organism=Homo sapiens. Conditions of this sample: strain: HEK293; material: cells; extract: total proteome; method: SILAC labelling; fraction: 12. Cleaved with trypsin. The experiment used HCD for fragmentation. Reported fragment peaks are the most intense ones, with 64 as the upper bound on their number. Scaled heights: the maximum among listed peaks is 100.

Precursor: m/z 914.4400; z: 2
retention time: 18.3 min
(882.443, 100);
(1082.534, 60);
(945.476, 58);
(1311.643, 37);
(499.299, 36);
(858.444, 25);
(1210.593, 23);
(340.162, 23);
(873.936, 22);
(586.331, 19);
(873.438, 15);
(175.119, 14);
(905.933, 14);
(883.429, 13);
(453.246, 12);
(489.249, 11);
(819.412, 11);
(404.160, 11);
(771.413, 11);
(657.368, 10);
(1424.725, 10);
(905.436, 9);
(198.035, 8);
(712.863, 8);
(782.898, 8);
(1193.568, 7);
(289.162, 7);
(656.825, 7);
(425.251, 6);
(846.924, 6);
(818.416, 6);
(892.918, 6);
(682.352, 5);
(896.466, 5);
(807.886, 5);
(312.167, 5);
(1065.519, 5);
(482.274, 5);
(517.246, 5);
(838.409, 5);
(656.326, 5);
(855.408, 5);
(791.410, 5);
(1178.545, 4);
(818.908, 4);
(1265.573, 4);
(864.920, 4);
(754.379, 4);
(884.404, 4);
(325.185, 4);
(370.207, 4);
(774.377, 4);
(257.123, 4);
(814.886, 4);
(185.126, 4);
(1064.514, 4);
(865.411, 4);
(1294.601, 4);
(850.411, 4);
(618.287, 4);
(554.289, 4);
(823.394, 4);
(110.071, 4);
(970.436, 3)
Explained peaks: y1 +R at 175.12 | y2 +N at 289.16 | y4 +PI at 499.30 | y5 +S at 586.33 | y6 +A at 657.37 | y7 +N at 771.41 | y8 +S at 858.44 | y9 +S at 945.48 | y10 +H at 1082.53 | y11 +Q at 1210.59 | y12 +T at 1311.64 | y12++ at 656.33 | y13 +I at 1424.73 | y13++ at 712.86 | y16++ +AGM(+15.99) at 850.41 | b4 at 257.12 | b5 +M(+15.99) at 404.16 | b6 +I at 517.25 | b7 +T at 618.29 | b10 +QHS at 970.44 | y4-NH3 at 482.27 | y7-NH3 at 754.38 | y11-NH3 at 1193.57 | y16-CH4SO++ at 818.42 | b5-CH4SO at 340.16 | b6-CH4SO at 453.25 | b8-CH4SO at 682.35 | b9-CH4SO at 819.41 | a6 at 489.25 | precursor-CH4SO++ at 882.44 | precursor-H2O++ at 905.44 | precursor-NH3++ at 905.93 | PIN internal at 325.19 | imm. H at 110.07 | y12++ iso1 at 656.83
Best hit: AGAGM(+15.99)ITQHSSNASPINR, probability 99%
Modified residues: oxidation on M5
Elemental formula: C73H122N26O27S
Calculated monoisotopic mass: 1826.8693 Da
From protein: SAFB-like transcription modulator (SLTM, Q9NWH9)
Location: 989-1006
Protein's organism: Homo sapiens
Observed mass: 1826.865 Da